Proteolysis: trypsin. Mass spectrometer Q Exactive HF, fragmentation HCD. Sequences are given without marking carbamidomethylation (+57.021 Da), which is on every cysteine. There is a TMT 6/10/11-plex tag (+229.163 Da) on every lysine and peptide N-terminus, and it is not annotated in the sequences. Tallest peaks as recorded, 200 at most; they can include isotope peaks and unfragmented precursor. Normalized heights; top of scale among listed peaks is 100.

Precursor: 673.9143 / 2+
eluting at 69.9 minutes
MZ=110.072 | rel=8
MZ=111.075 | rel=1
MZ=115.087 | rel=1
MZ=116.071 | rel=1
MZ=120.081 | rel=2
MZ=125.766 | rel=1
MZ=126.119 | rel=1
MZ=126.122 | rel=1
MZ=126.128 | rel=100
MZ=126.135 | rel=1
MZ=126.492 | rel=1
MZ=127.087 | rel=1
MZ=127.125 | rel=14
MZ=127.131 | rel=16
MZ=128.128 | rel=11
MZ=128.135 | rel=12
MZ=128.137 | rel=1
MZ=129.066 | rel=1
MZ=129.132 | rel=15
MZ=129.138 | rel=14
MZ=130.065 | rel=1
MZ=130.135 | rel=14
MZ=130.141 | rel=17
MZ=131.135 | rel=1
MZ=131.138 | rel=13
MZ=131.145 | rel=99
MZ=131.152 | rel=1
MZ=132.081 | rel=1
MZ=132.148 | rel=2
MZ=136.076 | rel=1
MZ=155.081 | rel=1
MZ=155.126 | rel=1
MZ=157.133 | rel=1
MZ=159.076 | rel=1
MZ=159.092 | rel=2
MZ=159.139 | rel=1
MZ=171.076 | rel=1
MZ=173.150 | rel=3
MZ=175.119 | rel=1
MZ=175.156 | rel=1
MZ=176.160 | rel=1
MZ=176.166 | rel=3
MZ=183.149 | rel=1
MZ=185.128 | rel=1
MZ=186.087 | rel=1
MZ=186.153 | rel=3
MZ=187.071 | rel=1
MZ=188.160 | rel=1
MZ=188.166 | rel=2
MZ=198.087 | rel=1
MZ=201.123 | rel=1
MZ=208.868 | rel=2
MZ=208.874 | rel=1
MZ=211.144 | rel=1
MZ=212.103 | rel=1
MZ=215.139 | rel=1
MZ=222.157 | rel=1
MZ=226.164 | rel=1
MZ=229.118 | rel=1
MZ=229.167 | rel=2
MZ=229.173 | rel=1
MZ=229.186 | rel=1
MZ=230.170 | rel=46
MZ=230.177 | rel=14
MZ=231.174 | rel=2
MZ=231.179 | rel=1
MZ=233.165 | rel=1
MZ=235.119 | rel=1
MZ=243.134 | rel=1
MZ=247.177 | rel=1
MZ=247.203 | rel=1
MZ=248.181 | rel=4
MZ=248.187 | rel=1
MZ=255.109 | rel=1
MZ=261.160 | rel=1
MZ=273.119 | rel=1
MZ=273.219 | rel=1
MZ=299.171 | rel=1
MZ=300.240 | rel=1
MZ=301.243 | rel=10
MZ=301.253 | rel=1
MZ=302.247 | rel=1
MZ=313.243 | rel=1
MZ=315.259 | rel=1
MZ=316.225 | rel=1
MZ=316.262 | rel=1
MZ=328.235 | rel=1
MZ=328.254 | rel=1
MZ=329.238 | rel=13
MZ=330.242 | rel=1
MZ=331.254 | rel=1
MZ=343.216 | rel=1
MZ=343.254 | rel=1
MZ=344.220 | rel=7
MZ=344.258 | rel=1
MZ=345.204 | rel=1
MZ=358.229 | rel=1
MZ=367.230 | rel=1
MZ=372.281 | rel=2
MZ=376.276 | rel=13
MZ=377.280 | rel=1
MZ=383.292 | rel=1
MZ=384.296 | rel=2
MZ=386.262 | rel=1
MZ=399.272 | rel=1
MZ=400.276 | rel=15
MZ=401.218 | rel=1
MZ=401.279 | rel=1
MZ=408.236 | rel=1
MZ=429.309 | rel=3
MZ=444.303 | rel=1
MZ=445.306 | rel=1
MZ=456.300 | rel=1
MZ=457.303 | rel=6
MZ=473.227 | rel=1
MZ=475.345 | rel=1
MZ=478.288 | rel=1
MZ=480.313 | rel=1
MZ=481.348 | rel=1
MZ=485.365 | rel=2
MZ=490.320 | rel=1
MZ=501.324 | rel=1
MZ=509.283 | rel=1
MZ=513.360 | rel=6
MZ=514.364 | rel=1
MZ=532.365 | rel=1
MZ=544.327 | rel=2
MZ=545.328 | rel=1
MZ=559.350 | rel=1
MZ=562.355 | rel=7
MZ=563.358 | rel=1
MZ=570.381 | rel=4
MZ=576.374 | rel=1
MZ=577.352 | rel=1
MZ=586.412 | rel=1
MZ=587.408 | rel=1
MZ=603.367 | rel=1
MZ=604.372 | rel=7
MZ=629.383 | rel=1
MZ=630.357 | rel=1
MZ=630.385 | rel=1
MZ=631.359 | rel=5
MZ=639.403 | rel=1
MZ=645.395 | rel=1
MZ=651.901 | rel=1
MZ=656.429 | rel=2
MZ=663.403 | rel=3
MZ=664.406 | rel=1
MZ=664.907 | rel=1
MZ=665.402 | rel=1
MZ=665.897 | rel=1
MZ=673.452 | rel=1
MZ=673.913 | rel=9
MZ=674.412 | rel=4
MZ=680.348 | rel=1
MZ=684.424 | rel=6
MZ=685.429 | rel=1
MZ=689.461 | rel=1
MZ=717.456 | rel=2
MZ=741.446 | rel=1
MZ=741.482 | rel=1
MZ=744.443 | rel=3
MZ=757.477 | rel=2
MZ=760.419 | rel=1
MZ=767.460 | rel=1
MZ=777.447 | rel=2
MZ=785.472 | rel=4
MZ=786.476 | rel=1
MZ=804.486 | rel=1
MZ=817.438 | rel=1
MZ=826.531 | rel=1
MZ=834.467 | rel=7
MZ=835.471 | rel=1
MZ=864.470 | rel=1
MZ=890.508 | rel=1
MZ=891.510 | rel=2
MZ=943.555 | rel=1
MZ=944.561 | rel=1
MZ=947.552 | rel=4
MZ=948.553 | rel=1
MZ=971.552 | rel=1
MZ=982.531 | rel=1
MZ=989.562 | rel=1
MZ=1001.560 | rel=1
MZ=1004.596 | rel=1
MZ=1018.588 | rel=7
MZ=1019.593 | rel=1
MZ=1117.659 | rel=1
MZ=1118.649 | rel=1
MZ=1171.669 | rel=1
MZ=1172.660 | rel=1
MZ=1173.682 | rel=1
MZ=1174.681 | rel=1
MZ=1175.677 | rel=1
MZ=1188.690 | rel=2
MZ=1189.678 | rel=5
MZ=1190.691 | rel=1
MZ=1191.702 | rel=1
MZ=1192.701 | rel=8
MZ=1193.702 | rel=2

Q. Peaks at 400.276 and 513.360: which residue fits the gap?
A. The distance between the peaks is 113.084, which fits the residue mass of leucine or isoleucine (L/I), 113.084.

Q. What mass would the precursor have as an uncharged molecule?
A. 1345.814 Da, found by subtracting 1.00728 from the m/z and multiplying the difference by 2.

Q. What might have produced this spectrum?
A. VALGNTWK
Chance of being right: 0.99

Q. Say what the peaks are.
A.
126.119 → tag reporter
126.122 → tag reporter
126.128 → tag reporter
126.135 → tag reporter
127.125 → tag reporter
127.131 → tag reporter
128.128 → tag reporter
128.135 → tag reporter
128.137 → tag reporter
129.132 → tag reporter
129.138 → tag reporter
130.135 → tag reporter
130.141 → tag reporter
131.135 → tag reporter
131.138 → tag reporter
131.145 → tag reporter
132.148 → tag reporter 13C
159.092 → immonium W
230.170 → tag ion
231.174 → tag ion 13C
255.109 → int. GNT-H2O
273.119 → int. GNT
301.243 → a1
302.247 → a1 13C
329.238 → b1
330.242 → b1 13C
372.281 → a2
376.276 → y1
377.280 → y1 13C
400.276 → b2
401.279 → b2 13C
485.365 → a3
513.360 → b3
514.364 → b3 13C
562.355 → y2
563.358 → y2 13C
570.381 → b4
645.395 → y3-H2O
656.429 → a5
663.403 → y3
664.406 → y3 13C
664.907 → precursor-H2O++
665.402 → precursor-NH3++
673.913 → precursor++
674.412 → precursor++ 13C
684.424 → b5
685.429 → b5 13C
757.477 → a6
760.419 → y4-NH3
767.460 → b6-H2O
777.447 → y4
785.472 → b6
786.476 → b6 13C
817.438 → y5-NH3
834.467 → y5
835.471 → y5 13C
943.555 → a7
944.561 → a7 13C
947.552 → y6
948.553 → y6 13C
971.552 → b7
1001.560 → y7-NH3
1018.588 → y7
1019.593 → y7 13C

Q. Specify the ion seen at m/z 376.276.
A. The m/z 376.276 peak is y1, meaning the last residue (K), charge 1+.

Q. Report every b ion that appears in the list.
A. b1, b2, b3, b4, b5, b6 and b7.